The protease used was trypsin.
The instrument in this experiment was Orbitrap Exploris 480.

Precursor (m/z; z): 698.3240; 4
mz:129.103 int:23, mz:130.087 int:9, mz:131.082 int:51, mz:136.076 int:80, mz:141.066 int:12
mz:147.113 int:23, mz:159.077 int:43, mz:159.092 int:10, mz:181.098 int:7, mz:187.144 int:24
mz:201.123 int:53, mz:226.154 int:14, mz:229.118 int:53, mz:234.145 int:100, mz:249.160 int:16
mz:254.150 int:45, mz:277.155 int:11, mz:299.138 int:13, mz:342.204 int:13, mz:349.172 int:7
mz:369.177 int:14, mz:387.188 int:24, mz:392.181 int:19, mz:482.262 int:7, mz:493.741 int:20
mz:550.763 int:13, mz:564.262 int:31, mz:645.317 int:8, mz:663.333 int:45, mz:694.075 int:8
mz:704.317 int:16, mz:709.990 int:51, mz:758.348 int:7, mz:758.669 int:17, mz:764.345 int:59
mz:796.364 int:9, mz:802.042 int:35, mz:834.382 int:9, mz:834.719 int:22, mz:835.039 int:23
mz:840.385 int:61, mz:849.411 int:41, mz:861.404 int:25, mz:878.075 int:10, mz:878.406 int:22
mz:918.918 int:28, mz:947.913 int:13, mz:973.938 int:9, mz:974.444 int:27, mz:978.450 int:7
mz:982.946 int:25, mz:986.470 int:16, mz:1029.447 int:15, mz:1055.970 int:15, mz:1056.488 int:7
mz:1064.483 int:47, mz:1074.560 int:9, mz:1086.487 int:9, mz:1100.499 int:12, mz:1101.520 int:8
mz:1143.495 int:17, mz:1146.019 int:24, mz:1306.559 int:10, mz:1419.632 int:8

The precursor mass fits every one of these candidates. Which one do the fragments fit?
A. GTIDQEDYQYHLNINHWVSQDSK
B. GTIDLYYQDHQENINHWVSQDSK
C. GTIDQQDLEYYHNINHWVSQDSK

GTIDLYYQDHQENINHWVSQDSK, choice B.

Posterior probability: 99%
Peaks accounted for:
y1	147.11
y2	234.15
y3	349.17
y5	564.26
y7	849.41
y8	986.47
y8²⁺	493.74
y9²⁺	550.76
y14²⁺	861.40
y15²⁺	918.92
y16²⁺	982.95
y18²⁺	1146.02
y18³⁺	764.35
y19³⁺	802.04
y20³⁺	840.39
y21³⁺	878.08
b2	159.08
b4	387.19
b6	663.33
b17²⁺	1064.48
b17³⁺	709.99
y1-H2O	129.10
y1-NH3	130.09
y16-H2O²⁺	973.94
y16-NH3²⁺	974.44
b2-H2O	141.07
b3-H2O	254.15
b4-H2O	369.18
b5-H2O	482.26
b17-NH3²⁺	1055.97
a2	131.08
prec-NH3⁴⁺	694.08
int. ID-CO	201.12
int. ID	229.12
int. LY-CO	249.16
int. LY	277.16
int. IDL	342.20
int. DLY	392.18
Imm-Y	136.08
Imm-W	159.09
y21³⁺ iso1	878.41